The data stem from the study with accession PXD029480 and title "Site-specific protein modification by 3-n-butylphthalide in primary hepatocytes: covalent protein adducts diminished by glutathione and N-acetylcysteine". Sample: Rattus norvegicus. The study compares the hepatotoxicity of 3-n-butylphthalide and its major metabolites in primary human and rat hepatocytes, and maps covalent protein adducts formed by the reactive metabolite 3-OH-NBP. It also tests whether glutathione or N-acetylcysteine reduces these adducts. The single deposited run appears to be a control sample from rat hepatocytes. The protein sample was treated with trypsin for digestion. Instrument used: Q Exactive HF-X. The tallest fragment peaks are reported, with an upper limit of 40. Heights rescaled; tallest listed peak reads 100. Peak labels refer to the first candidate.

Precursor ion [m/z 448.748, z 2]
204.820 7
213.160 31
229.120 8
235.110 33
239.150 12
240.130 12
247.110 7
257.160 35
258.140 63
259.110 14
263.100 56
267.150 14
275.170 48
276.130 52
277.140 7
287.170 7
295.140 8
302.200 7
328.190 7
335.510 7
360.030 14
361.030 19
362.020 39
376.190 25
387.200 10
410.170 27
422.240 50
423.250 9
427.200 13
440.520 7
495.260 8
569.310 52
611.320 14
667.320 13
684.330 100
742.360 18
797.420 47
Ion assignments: [(275.170, "y2"), (422.240, "y3"), (569.310, "y4"), (684.330, "y5"), (797.420, "y6"), (213.160, "b2"), (328.190, "b3"), (257.160, "y2-H2O"), (229.120, "internal-LD"), (376.190, "internal-LDF"), (410.170, "internal-DFF")]
Plausible peptides:
- VLDFFQK 99%
Modified residues: none
Molecular formula: C44H65N9O11
Species: Rattus norvegicus
Neutral mass: 895.481 Da
Specificity: one end was not made by the enzyme